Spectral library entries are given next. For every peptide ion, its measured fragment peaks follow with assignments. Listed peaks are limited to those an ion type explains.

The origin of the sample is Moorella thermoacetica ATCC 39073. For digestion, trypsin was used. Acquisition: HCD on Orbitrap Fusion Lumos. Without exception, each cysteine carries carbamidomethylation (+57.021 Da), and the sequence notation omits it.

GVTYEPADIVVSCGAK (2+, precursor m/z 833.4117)
129.1027 9 a2
136.0760 9 immonium Y
157.0975 4 b2
237.1235 21 TY-CO internal
240.1344 15 b3-H2O
258.1463 13 b3
265.1180 15 TY internal
275.1726 3 y3
284.1238 9 PAD internal
293.1119 7 YE internal
394.1616 6 TYE internal
397.2090 9 PADI internal
403.1986 5 b4-H2O
435.1994 6 y4
496.2763 9 PADIV internal
522.2354 27 y5
532.2435 5 b5-H2O
550.2490 3 b5
558.7900 7 y11^2+
595.3433 5 PADIVV internal
621.3033 20 y6
720.3734 14 y7
824.4173 4 p-H2O^2+
948.4854 11 y9
1019.5134 7 y10
1098.5563 4 y11-H2O
1116.5721 100 y11
1227.5908 6 y12-H2O
1245.6146 14 y12
1408.6681 6 y13
Reliability: very high

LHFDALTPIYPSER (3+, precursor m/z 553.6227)
110.0716 10 immonium H
120.0811 19 immonium F
136.0760 40 immonium Y
171.1131 6 TP-CO internal
175.1193 23 y1
183.1493 38 PI-CO internal
199.1081 5 TP internal
211.1442 21 PI internal
244.6270 12 y4^2+
251.1507 19 b2
326.1571 6 y5^2+
391.1952 10 y3
398.2202 6 b3
431.2281 17 y7^2+
439.2323 6 b8-H2O^2+
471.2169 12 y4-NH3
488.2466 93 y4
556.2925 7 a5
584.2829 37 b5
651.3099 100 y5
669.3739 8 a6
697.3677 31 b6
764.3954 26 y6
780.4063 31 b7-H2O
798.4144 22 b7
861.4473 58 y7
Reliability: very high

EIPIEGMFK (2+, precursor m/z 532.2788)
120.0811 7 immonium F
129.1025 7 y1-H2O
130.0865 4 y1-NH3
147.1131 7 y1
215.1391 74 a2
225.1231 4 b2-H2O
243.1340 9 b2
294.1809 11 y2
318.1100 4 EGM internal
340.1864 7 b3
397.2081 8 PIEG internal
411.2151 100 y7^2+
465.1791 15 EGMF internal
482.2434 17 y4
528.2448 7 PIEGM internal
593.2777 7 y5-H2O
611.2858 51 y5
675.3167 5 PIEGMF internal
724.3699 32 y6
821.4235 87 y7
Reliability: very high